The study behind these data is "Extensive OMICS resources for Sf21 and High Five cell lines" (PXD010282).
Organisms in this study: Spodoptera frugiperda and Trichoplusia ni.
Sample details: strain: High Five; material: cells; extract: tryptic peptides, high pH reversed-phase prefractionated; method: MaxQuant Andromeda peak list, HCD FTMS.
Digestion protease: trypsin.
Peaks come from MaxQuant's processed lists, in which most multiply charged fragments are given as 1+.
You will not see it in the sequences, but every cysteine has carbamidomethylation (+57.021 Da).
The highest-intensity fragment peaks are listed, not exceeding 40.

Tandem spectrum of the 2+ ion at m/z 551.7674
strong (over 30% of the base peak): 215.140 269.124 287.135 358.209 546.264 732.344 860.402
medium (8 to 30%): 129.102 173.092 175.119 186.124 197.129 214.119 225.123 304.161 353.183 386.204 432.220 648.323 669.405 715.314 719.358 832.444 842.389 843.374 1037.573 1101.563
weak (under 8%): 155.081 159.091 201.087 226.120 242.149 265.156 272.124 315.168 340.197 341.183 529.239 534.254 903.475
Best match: ELQWNQER
Reliability: 99%
Modified residues: none
Molecular formula: C47H71N15O16
Monoisotopic mass: 1101.5203 Da
Error: -0.1 ppm
Intensity explained: 57%
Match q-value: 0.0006
Residues whose order the peaks leave open: E1-L2
Peaks accounted for: 159.091 -> immonium W, 175.119 -> y1, 215.140 -> a2, 225.123 -> b2-H2O, 242.149 -> LQ internal, 287.135 -> y2-NH3, 304.161 -> y2, 353.183 -> b3-H2O, 432.220 -> y3, 529.239 -> y4-NH3, 546.264 -> y4, 715.314 -> y5-NH3, 732.344 -> y5, 842.389 -> y6-H2O, 843.374 -> y6-NH3, 860.402 -> y6